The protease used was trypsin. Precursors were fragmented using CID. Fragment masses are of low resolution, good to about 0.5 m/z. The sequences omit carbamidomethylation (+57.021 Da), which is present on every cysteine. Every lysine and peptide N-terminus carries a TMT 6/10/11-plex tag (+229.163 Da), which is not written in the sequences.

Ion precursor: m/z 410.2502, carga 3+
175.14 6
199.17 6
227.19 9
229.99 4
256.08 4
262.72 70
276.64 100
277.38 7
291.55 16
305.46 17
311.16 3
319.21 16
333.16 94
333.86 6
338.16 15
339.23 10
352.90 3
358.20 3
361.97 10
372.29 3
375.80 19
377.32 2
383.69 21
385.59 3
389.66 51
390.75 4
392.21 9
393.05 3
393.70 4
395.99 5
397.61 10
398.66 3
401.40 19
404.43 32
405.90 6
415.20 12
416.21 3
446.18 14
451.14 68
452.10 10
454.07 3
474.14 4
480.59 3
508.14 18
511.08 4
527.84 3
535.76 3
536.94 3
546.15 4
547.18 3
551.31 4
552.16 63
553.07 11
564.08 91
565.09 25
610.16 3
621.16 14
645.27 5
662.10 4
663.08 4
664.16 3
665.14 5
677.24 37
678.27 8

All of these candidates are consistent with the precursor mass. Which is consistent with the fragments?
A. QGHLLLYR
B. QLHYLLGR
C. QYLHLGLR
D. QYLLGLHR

A. b and y ions that find a matching peak: 15 for A, 6 for B, 4 for C and 3 for D.

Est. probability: 0.99
Peak annotations:
| m/z | ion |
|---|---|
| 276.64 | b3++ |
| 333.16 | b4++ |
| 564.08 | y4+ |
| 451.14 | y3+ |
| 552.16 | b3+ |
| 389.66 | b5++ |
| 677.24 | y5+ |
| 404.43 | prec-H2O+++ |
| 565.09 | y4+ iso1 |
| 338.16 | y2+ |
| 446.18 | b6++ |
| 415.20 | b2+ |
| 553.07 | b3+ iso1 |
| 452.10 | y3+ iso1 |
| 678.27 | y5+ iso1 |
| 175.14 | y1+ |
| 665.14 | b4+ |
| 416.21 | b2+ iso1 |
| 358.20 | b1+ |